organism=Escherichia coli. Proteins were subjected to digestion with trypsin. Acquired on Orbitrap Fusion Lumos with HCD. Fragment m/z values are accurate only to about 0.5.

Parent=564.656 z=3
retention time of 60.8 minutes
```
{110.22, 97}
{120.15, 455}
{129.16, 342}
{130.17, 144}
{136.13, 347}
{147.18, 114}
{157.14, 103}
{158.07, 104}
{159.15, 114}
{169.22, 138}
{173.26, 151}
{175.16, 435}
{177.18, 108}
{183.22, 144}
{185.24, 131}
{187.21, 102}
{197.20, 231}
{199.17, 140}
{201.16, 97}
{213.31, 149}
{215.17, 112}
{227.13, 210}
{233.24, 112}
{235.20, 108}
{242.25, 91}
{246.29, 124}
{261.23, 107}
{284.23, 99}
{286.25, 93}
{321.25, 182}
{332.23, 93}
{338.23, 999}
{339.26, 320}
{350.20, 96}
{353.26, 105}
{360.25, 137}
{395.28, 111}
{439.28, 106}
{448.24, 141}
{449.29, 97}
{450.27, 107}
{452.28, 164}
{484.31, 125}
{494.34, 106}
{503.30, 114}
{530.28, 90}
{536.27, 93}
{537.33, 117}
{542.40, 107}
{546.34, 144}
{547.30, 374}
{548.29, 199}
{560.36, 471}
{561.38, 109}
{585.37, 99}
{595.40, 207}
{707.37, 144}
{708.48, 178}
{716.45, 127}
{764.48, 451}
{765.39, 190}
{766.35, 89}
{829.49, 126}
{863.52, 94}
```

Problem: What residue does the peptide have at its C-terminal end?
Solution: R = arginine.

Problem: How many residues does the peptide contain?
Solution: Number of residues: 15.

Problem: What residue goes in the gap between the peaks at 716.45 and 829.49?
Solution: gap=113.04; residue=leucine or isoleucine (L/I); residue mass=113.08

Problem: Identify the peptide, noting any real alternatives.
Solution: MTLKELLVGFGTQVR (confidence 99%)

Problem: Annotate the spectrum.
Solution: y1 175.16 | y4 503.30 | y5 560.36 | y6 707.37 | y7 764.48 | y8 863.52 | b2 233.24 | b6 716.45 | b7 829.49 | b11 2+ 595.40 | y1-H2O 157.14 | b2-H2O 215.17 | b5-H2O 585.37 | imm F 120.15 | y5 isotope 561.38 | y7 isotope 765.39

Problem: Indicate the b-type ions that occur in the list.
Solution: b2, b6, b7 and b11.

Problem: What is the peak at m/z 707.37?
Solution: What appears at m/z 707.37 is y6, namely the last 6 residues (FGTQVR), charge 1+.

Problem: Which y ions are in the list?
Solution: y1, y4, y5, y6, y7 and y8.

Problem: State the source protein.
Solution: NADH-quinone oxidoreductase subunit I (nuoI, P0AFD8), residues 1 to 15.